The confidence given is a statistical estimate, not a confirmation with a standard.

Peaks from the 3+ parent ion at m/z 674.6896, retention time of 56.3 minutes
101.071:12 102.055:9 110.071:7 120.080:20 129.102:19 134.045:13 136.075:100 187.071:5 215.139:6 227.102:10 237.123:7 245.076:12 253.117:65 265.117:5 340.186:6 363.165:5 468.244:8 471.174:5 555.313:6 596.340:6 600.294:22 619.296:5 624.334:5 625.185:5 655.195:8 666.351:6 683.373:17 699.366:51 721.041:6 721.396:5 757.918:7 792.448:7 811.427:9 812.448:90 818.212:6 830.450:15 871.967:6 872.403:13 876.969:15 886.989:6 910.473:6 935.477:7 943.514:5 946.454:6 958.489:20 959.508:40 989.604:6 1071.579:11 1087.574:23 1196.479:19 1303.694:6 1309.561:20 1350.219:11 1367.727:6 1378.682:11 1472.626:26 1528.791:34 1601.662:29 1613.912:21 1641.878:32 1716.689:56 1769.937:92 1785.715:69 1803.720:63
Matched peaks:
- 253.117: y2 +YA
- 935.477: y8
- 468.244: y8++
- 187.071: b2 +AD
- 600.294: b6
- 699.366: b7 +V
- 812.448: b8 +I
- 959.508: b9 +F
- 1087.574: b10 +Q
- 1528.791: b14
- 1641.878: b15 +I
- 1769.937: b16 +Q
- 363.165: y3-H2O
- 958.489: b17-NH3++
- 227.102: int. PE
- 340.186: int. PEI
- 101.071: imm(Q)
- 102.055: imm(E)
- 120.080: imm(F)
- 136.075: imm(Y)
Hits:
1) ADDGKIVIFQSKPEIQYA | 99%
Chemical formula: C92H144N22O29
Precursor mass error: +0.0 ppm
Explained intensity: 52%
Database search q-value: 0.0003
Measured neutral mass: 2021.047 Da
Order not fixed by the main ion series: A1-D2, D3-I6, S11-E14, Y17-A18

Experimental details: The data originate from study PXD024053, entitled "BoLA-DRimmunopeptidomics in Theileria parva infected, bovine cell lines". The sample analysed here came from Bos taurus. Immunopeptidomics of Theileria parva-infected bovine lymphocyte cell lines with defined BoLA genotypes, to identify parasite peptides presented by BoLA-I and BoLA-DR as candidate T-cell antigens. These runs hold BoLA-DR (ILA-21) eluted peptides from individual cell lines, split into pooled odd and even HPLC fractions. The peptides were measured without protease digestion.